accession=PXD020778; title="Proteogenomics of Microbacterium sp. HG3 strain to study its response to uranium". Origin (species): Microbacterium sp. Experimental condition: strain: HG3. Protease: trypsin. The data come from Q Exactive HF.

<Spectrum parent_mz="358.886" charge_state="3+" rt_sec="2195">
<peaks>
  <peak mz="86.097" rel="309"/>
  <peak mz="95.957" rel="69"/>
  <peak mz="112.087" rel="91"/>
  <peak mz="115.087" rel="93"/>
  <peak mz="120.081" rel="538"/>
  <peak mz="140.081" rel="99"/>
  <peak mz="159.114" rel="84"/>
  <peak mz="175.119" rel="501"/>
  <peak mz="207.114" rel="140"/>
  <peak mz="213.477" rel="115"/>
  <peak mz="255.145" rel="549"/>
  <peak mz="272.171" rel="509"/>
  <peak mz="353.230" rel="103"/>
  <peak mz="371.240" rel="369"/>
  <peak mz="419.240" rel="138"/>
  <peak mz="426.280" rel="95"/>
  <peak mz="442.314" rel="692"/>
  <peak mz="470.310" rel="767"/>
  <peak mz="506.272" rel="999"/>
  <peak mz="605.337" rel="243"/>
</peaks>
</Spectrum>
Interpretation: RITVVSFPR
Reliability: 99%
Modifications: none | Calculated monoisotopic mass: 1073.6346 Da | Bonds covered: 6 of 8 | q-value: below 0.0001 | Observed mass: 1073.636 Da
Fragment assignments: immonium L/I at 86.097 | immonium R-NH3 at 112.087 | immonium F at 120.081 | y1 at 175.119 | y2-NH3 at 255.145 | y2 at 272.171 | b3-H2O at 353.230 | b3 at 371.240 | y3 at 419.240 | a4 at 442.314 | b4 at 470.310 | y4 at 506.272 | y5 at 605.337